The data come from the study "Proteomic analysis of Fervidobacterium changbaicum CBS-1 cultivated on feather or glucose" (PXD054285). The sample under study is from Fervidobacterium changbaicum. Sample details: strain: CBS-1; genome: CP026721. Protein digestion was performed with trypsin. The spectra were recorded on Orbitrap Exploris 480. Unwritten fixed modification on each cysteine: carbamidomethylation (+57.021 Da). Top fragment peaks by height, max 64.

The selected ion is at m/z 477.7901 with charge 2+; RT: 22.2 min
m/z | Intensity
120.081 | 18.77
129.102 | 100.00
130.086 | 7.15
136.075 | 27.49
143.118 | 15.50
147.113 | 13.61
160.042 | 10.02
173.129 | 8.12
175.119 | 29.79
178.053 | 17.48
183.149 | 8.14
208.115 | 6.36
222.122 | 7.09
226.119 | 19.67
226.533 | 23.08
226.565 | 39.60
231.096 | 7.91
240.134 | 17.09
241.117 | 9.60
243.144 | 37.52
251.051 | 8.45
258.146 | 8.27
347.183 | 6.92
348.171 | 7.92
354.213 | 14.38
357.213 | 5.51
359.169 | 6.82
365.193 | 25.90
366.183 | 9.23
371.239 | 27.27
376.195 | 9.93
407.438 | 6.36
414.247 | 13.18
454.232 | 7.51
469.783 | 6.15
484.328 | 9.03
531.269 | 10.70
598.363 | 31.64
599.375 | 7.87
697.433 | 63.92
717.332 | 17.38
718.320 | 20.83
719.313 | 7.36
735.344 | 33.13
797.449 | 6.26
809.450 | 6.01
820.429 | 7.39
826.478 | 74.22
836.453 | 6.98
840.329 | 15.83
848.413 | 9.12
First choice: KEVNIPVR 99%
Chemical formula: C42H75N13O12
Precursor error: -0.2 ppm
Explained intensity: 33%
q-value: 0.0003
Taxon: Fervidobacterium changbaicum
Observed mass: 953.566 Da
Order not shown by the fragments: P6-V7
Peak annotations: 175.12 [y1], 240.13 [b2-H2O], 241.12 [b2-NH3], 258.15 [b2], 354.21 [y3-NH3], 357.21 [b3], 371.24 [y3], 454.23 [b4-NH3], 484.33 [y4], 598.36 [y5], 697.43 [y6], 809.45 [y7-NH3], 826.48 [y7]